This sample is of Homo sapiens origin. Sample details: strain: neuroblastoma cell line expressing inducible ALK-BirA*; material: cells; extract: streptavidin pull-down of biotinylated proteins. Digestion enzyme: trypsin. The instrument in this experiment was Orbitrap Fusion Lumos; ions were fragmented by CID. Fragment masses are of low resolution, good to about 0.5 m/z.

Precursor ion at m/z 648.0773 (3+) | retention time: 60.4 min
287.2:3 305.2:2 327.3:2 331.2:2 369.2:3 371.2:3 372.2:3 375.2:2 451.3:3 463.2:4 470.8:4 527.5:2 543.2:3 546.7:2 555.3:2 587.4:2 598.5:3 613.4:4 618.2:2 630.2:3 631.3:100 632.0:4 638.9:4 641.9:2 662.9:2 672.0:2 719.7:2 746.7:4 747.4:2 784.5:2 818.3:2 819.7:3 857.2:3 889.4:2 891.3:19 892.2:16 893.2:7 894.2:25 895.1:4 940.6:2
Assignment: (+304.21)-AELEAALGK(+304.21)K(+304.21) (probable, 90%)
Formula: C69[13C]21H155N15[15N]6O24; Precursor mass error: +1.0 ppm; Bond coverage: 4 of 9; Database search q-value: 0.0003; Taxon: Homo sapiens; Neutral mass: 1941.210 Da
Identified fragments: 746.7 [b9^2+] | 470.8 [y3^2+] | 598.5 [y6^2+] | 451.3 [y1] | 747.4 [b4] | 940.6 [y3] | 527.5 [y4^2+]